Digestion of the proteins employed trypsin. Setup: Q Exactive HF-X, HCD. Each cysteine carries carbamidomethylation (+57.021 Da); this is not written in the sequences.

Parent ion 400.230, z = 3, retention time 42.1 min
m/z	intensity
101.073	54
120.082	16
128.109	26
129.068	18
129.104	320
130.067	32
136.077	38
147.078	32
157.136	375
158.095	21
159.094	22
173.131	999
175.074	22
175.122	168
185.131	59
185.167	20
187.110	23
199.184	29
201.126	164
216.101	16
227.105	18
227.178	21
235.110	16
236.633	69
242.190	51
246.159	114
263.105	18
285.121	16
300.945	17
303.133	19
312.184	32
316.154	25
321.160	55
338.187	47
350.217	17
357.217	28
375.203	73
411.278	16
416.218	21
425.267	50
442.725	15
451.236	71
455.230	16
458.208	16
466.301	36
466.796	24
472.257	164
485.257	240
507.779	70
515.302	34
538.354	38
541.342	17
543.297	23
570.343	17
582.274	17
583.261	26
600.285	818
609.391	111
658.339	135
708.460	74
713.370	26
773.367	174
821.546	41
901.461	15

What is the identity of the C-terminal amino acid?
R, that is, arginine.

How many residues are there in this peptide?
10 residues.

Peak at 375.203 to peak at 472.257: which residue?
The residue mass of proline (P) is 97.053, which matches the gap of 97.054.

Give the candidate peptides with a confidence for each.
{"AILKDWPEAR": 0.99}

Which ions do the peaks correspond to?
| m/z | ion |
|---|---|
| 175.122 | y1 |
| 246.159 | y2 |
| 375.203 | y3 |
| 472.257 | y4 |
| 236.633 | y4^2+ |
| 658.339 | y5 |
| 773.367 | y6 |
| 901.461 | y7 |
| 451.236 | y7^2+ |
| 507.779 | y8^2+ |
| 185.131 | b2 |
| 541.342 | b5 |
| 158.095 | y1-17 |
| 455.230 | y4-17 |
| 321.160 | y5-17^2+ |
| 442.725 | y7-17^2+ |
| 157.136 | a2 |
| 357.217 | int. LKD |
| 543.297 | int. LKDW |
| 159.094 | imm. W |

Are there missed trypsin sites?
The sequence shows 1: after K4.